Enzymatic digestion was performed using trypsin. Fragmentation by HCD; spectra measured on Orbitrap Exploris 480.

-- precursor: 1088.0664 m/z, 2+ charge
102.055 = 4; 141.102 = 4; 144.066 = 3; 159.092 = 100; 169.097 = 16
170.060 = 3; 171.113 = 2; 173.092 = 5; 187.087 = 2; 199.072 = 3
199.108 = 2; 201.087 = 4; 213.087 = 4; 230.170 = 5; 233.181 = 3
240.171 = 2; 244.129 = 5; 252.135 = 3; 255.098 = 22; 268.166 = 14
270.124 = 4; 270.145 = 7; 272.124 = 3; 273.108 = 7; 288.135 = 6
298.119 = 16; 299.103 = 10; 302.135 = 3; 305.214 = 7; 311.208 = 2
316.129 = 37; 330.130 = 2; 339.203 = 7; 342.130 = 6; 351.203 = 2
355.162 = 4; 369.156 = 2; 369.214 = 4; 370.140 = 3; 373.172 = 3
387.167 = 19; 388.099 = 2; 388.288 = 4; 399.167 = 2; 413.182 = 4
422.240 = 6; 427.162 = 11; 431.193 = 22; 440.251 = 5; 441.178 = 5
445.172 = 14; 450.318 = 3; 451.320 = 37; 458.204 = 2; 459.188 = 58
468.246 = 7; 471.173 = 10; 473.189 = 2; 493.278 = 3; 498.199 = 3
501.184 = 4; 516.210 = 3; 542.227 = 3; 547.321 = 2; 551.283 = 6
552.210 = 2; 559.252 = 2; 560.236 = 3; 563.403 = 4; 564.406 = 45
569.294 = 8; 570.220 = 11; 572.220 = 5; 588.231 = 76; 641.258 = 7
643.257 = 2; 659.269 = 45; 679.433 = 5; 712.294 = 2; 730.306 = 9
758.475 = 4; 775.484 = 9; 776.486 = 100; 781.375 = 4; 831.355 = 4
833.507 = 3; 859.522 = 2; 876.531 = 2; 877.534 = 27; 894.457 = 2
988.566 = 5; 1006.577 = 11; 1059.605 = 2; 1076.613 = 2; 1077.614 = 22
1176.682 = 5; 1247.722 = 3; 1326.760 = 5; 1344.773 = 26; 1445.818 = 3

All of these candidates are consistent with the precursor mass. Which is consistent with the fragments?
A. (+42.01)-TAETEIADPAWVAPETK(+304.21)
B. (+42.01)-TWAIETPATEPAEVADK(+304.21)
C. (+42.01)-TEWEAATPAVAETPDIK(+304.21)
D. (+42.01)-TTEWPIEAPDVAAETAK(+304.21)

Chosen: C ((+42.01)-TEWEAATPAVAETPDIK(+304.21)). Compare the matched b and y ions: 2 for A, 2 for B, 18 for C and 3 for D.

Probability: 0.99
Ions assigned:
102.06,imm(E)
141.10,internal PA-CO
144.07,b1
159.09,imm(W)
169.10,internal PA
171.11,internal AV
173.09,internal AT
199.11,internal TP
201.09,internal EA
213.09,internal PD
244.13,internal AAT
252.14,internal ATP-H2O
255.10,b2-H2O
268.17,internal PAV
270.15,internal ATP
272.12,internal EAA
273.11,b2
288.14,internal EW-CO
298.12,internal EW-H2O
302.14,internal AET
305.21,whole tag
316.13,internal EW
339.20,internal PAVA
369.16,internal WEA-H2O
369.21,internal TPAV
373.17,internal EAAT
387.17,internal WEA
427.16,internal EWE-H2O
431.19,a3
441.18,b3-H2O
445.17,internal EWE
451.32,y1
458.20,internal WEAA
459.19,b3
468.25,internal PAVAE
516.21,internal EWEA
560.24,a4
564.41,y2
569.29,internal PAVAET
570.22,b4-H2O
588.23,b4
641.26,b5-H2O
659.27,b5
679.43,y3
712.29,b6-H2O
730.31,b6
758.48,y4-H2O
776.49,y4
831.36,b7
859.52,y5-H2O
877.53,y5
988.57,y6-H2O
1006.58,y6
1059.61,y7-H2O
1077.61,y7
1176.68,y8
1247.72,y9
1326.76,y10-H2O
1344.77,y10
1445.82,y11